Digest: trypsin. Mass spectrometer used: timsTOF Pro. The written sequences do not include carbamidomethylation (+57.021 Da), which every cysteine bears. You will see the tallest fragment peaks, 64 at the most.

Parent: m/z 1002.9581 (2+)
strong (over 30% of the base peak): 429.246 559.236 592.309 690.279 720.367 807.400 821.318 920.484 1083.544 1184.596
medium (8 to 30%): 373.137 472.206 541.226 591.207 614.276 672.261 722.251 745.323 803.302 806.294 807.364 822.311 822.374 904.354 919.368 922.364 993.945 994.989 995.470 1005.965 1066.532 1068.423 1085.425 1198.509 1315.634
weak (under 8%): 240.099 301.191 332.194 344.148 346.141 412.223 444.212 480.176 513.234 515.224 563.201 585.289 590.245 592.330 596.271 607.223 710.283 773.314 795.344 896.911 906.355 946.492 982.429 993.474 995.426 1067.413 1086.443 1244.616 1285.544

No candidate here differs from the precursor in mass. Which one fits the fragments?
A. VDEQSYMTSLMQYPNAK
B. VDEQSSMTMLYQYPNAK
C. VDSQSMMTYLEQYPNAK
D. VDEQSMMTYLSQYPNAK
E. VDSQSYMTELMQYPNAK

Choice D (VDEQSMMTYLSQYPNAK). Matching b and y ions: 8 for A, 8 for B, 5 for C, 18 for D and 5 for E.

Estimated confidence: firm, 99%
Identified fragments: 332.19 [y3], 344.15 [b3], 373.14 [internal-DEQ], 412.22 [y4-NH3], 429.25 [y4], 444.21 [a4], 472.21 [b4], 541.23 [b5-H2O], 559.24 [b5], 592.31 [y5], 672.26 [b6-H2O], 690.28 [b6], 720.37 [y6], 803.30 [b7-H2O], 807.40 [y7], 821.32 [b7], 904.35 [b8-H2O], 920.48 [y8], 922.36 [b8], 993.95 [precursor-H2O 2+], 1067.41 [b9-H2O], 1083.54 [y9], 1085.43 [b9], 1184.60 [y10], 1198.51 [b10], 1285.54 [b11], 1315.63 [y11]